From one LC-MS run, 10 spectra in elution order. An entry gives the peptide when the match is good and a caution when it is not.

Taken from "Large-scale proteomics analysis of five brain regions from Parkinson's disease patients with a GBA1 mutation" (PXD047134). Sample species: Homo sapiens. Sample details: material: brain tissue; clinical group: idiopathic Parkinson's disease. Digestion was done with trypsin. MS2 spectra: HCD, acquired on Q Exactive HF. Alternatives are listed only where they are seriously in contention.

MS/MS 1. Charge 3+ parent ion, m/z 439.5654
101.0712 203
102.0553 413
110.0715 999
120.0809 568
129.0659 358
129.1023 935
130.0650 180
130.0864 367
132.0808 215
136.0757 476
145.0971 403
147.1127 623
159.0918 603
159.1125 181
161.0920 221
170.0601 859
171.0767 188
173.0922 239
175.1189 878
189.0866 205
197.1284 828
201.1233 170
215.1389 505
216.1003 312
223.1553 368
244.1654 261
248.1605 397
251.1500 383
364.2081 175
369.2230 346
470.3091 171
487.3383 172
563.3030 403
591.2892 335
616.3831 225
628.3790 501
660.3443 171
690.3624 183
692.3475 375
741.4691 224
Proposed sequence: EINTN(+0.98)QEALKR
Reliability: 0.30
Alternative assignments: EIN(+0.98)TNQEALKR 0.30; other 0.40
The doubt is over which residue is modified.
Assigned peaks, taking the likeliest candidate:
y1 175.1189
y4 487.3383
y5 616.3831
y4-NH3 470.3091
y6-NH3++ 364.2081
a1 102.0553
a2 215.1389
imm. Q 101.0712

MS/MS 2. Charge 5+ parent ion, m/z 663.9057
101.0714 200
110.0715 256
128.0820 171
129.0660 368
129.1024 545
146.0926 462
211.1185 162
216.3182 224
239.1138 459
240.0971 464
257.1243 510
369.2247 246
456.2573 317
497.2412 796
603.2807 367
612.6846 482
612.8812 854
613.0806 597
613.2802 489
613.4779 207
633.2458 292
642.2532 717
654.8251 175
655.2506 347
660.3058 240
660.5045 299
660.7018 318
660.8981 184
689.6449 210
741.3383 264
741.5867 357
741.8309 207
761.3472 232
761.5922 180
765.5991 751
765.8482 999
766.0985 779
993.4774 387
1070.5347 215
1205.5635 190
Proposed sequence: QQPPN(+0.98)SFSQQHSETQGAEKPDPESSHSPPR
Reliability: 0.35
Alternative assignments: QQPPNSFSQQHSETQGAEKPDPESSHSPPR via the M+1 peak 0.05; other 0.60
Deamidation and a 13C precursor both add about 1 Da.
Assigned peaks, taking the likeliest candidate:
y3 369.2247
y4 456.2573
y9 993.4774
y9++ 497.2412
y11 1205.5635
y11++ 603.2807
y28^5 612.6846
b2 257.1243
b2-H2O 239.1138
b2-NH3 240.0971
a1 101.0714
parent-H2O^5 660.3058
parent-NH3^5 660.5045
imm. H 110.0715
y28^5 13C 612.8812
y28^5 13C2 613.0806
y28^5 13C3 613.2802
parent-NH3^5 13C 660.7018
parent-NH3^5 13C2 660.8981

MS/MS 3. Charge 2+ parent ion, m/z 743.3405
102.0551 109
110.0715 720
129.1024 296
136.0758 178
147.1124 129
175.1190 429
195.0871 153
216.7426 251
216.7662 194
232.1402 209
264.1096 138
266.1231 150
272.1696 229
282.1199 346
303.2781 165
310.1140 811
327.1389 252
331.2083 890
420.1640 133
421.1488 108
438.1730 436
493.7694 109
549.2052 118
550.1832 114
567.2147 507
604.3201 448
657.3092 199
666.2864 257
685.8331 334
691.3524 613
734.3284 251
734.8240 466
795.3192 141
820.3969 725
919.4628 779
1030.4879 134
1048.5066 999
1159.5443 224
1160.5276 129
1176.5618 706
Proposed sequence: N(+0.98)GHQEVESPFQGR
Reliability: 0.98
Alternative assignments: none found
Formula: C62H92N20O23
Bonds covered: 10 of 12
Assigned peaks:
y1 175.1190
y2 232.1402
y5 604.3201
y6 691.3524
y7 820.3969
y8 919.4628
y9 1048.5066
y10 1176.5618
y11++ 657.3092
y12++ 685.8331
b3 310.1140
b4 438.1730
b5 567.2147
b6 666.2864
b7 795.3192
y9-H2O 1030.4879
y10-NH3 1159.5443
b4-H2O 420.1640
b4-NH3 421.1488
b5-H2O 549.2052
b5-NH3 550.1832
a3 282.1199
parent-H2O++ 734.3284
parent-NH3++ 734.8240
internal GH 195.0871
internal HQ 266.1231
imm. E 102.0551
imm. H 110.0715

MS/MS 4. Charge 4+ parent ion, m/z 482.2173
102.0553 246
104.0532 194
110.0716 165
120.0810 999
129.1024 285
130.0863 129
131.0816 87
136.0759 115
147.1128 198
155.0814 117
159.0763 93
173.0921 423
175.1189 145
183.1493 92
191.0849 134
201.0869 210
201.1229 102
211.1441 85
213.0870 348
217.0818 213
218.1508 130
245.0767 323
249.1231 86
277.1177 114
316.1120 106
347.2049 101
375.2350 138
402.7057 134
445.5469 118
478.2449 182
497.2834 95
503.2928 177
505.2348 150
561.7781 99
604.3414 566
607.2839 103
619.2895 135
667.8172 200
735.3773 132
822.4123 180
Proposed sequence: AEDEFPDLSAHNNHMAK
Reliability: 0.99
Alternative assignments: none found
Formula: C81H120N24O29S
Bonds covered: 8 of 16
Assigned peaks:
y1 147.1128
y2 218.1508
y9++ 505.2348
y10++ 561.7781
y11++ 619.2895
y12++ 667.8172
y12+++ 445.5469
b2 201.0869
b3 316.1120
y1-H2O 129.1024
y1-NH3 130.0863
y2-NH3 201.1229
a2 173.0921
internal SA-CO 131.0816
internal SA 159.0763
internal PD 213.0870
internal ED-CO 217.0818
internal ED 245.0767
internal EF-CO 249.1231
internal EF 277.1177
imm. E 102.0553
imm. M 104.0532
imm. H 110.0716
imm. F 120.0810

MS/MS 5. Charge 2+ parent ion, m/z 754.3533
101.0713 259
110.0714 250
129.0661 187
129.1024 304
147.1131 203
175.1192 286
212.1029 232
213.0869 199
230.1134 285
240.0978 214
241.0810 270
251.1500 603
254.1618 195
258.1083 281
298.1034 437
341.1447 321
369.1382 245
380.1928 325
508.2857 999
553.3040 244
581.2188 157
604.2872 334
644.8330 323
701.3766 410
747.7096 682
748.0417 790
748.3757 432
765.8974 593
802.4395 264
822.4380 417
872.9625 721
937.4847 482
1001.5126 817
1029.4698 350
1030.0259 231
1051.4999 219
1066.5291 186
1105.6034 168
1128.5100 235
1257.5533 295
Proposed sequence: LHQ(+0.98)VYFDAPTC(+57.02)R
Reliability: 0.55
Alternative assignments: other 0.45
Assigned peaks:
y1 175.1192
y5 604.2872
y9 1128.5100
y10 1257.5533
b2 251.1500
b3 380.1928
imm. H 110.0714

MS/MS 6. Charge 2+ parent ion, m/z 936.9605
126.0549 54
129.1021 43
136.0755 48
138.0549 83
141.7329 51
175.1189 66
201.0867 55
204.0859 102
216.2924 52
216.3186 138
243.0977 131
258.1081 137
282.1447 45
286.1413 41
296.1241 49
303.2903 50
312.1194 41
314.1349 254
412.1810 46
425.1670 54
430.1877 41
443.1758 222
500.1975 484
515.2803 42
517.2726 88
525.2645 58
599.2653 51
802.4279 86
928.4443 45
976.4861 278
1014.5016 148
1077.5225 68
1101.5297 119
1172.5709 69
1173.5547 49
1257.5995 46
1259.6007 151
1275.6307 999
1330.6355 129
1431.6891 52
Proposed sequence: PSSGTLASASPDWVGPSTR
Reliability: 0.99
Alternative assignments: none found
Formula: C80H125N23O29
Bonds covered: 9 of 18
Assigned peaks:
y1 175.1189
y5 517.2726
y7 802.4279
y9 1014.5016
y10 1101.5297
y11 1172.5709
y12 1259.6007
y13 1330.6355
b5 430.1877
b5-H2O 412.1810
b6-H2O 525.2645
parent-NH3++ 928.4443
internal PST 286.1413

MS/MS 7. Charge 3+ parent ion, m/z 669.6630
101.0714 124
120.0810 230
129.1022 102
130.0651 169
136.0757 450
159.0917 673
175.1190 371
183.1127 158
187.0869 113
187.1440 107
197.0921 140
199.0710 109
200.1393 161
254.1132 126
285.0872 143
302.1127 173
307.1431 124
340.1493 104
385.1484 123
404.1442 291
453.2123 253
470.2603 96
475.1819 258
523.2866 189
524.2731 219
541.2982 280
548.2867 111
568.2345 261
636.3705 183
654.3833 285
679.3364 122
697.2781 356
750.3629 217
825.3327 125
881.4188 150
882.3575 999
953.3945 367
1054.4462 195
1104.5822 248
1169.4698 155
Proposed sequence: none found

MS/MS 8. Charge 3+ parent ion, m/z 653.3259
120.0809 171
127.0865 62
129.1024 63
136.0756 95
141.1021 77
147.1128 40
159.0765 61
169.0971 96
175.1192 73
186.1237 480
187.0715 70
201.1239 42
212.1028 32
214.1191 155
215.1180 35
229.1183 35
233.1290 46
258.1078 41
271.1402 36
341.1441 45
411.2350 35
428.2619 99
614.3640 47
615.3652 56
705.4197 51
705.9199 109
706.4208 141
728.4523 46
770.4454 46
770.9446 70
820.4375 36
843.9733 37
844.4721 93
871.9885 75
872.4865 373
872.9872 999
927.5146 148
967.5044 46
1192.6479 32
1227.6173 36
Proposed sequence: DAATIMQPYFTSN(+0.98)GLVTK
Reliability: 0.70
Alternative assignments: other 0.30
Assigned peaks:
y1 147.1128
y8 820.4375
y9 967.5044
y11 1227.6173
b2 187.0715
b3 258.1078
y1-H2O 129.1024
b4-H2O 341.1441
a2 159.0765
imm. F 120.0809
imm. Y 136.0756

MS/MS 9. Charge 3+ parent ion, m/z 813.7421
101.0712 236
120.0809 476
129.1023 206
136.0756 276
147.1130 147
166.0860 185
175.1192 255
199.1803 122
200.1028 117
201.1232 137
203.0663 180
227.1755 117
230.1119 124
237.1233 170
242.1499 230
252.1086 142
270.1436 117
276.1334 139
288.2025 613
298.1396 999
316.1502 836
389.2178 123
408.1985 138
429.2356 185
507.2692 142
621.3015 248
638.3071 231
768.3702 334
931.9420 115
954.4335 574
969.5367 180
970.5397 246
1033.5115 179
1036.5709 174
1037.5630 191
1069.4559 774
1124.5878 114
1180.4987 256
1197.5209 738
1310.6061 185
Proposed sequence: NHGVVMPDANKENTLNQLVGAAF
Reliability: 0.90
Alternative assignments: none found
Formula: C105H167N31O34S
Bonds covered: 7 of 22
Assigned peaks:
y1 166.0860
y2 237.1233
b2 252.1086
b4 408.1985
b5 507.2692
b6 638.3071
b17++ 931.9420
imm. Q 101.0712
imm. F 120.0809

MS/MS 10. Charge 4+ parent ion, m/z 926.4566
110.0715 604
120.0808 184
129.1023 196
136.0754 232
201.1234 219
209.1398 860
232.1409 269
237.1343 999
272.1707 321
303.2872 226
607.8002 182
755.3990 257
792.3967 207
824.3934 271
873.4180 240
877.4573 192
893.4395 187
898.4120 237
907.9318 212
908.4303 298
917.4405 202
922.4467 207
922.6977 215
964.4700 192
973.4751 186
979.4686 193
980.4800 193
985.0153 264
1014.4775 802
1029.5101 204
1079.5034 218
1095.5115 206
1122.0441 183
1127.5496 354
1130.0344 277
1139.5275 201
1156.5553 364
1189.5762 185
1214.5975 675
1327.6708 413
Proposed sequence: HVGDLGNVTADKD(-18.01)GVADVSIEDSVISLSGDHC(+57.02)IIGR
Reliability: 0.30
Alternative assignments: other 0.70
Assigned peaks:
y2 232.1409
y6 755.3990
y9 1014.4775
y10 1127.5496
y11 1214.5975
y11++ 607.8002
y12 1327.6708
y18++ 979.4686
y21++ 1122.0441
b2 237.1343
b8 792.3967
b9 893.4395
b10 964.4700
b11 1079.5034
b18++ 873.4180
b20++ 973.4751
b22++ 1095.5115
b12-H2O 1189.5762
b19-H2O++ 907.9318
b19-NH3++ 908.4303
b21-NH3++ 1029.5101
b23-H2O++ 1130.0344
a2 209.1398
internal VT 201.1234
imm. H 110.0715